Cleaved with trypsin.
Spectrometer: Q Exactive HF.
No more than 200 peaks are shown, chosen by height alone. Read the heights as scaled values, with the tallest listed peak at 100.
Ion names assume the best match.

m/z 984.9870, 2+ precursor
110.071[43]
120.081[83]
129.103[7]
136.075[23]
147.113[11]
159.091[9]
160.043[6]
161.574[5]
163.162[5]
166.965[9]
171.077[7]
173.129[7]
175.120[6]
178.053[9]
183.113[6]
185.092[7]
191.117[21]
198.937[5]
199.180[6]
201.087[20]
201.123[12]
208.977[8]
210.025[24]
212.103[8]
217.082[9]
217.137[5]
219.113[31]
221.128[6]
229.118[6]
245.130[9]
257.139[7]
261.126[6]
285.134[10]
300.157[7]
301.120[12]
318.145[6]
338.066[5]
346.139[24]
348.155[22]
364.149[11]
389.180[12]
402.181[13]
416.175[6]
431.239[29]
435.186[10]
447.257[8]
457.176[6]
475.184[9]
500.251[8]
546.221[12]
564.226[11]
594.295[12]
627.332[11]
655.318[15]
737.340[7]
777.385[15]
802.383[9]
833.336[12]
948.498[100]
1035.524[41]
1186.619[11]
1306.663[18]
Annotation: 147.11 = y1, 431.24 = y3, 594.30 = y4, 948.50 = y8, 1035.52 = y9, 1306.66 = y12, 217.08 = b2, 364.15 = b3, 435.19 = b4, 564.23 = b5, 129.10 = y1-H2O, 777.39 = y6-NH3, 346.14 = b3-H2O, 546.22 = b5-H2O, 173.13 = int VT-CO, 183.11 = int VT-H2O, 185.09 = int SP, 191.12 = int FA-CO, 201.09 = int AE, 201.12 = int VT, 219.11 = int FA, 229.12 = int EV, 257.14 = int HF-CO, 285.13 = int HF, 300.16 = int AEV, 348.16 = int FAE, 655.32 = int PGVTYH, 110.07 = imm. H, 120.08 = imm. F, 136.08 = imm. Y
Candidate peptides:
- N[Deamidated]TFAEVTGLSPGVTYHFK (0.98)
Molecular formula: C91H133N21O28
Calculated monoisotopic mass: 1967.9629 Da
Matched intensity: 70%
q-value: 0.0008
Observed mass: 1967.959 Da
Stretches of unproven order: N1-T2, T7-L9, P11-T14, H16-F17